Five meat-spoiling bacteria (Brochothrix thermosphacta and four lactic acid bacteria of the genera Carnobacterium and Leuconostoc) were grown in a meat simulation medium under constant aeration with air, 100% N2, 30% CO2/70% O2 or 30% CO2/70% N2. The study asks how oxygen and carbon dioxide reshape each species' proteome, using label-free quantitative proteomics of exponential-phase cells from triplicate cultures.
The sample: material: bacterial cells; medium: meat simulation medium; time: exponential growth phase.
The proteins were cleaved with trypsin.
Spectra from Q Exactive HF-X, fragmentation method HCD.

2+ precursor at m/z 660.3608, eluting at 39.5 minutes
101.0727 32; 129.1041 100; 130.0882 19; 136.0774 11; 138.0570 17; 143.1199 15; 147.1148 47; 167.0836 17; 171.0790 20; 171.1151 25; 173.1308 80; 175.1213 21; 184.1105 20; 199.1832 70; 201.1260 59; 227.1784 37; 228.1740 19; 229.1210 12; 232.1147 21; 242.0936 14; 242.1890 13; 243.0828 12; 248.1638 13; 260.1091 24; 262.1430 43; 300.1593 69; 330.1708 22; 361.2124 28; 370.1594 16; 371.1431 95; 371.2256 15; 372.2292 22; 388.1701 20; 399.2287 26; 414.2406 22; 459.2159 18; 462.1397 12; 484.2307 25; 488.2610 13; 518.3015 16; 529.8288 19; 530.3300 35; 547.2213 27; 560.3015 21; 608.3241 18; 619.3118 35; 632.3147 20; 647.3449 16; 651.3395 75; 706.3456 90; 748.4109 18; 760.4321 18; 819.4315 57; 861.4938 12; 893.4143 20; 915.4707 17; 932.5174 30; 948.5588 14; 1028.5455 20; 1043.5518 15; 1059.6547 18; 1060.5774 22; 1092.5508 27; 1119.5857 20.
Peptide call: SIEEIKVDMQK - 0.75 / LIANM(ox)LESQGVK selected as M+1 - 0.05
Neutral mass: 1318.707 Da
Annotation, assuming the first: Imm-Q = 101.07, y1-H2O = 129.10, y1-NH3 = 130.09, y1 = 147.11, a2 = 173.13, b2 = 201.13, b3 = 330.17, b4 = 459.22, y9++ = 560.30, y10-NH3++ = 608.32, y6 = 748.41, y7 = 861.49, y9 = 1119.59
Further peaks fit a co-eluting peptide: QMQLLSGGEQTK [z=2] - y2 = 248.16, b2 = 260.11, b3 = 388.17, y6 = 619.31, y7 = 706.35, y8 = 819.43, y9 = 932.52, y10 = 1060.58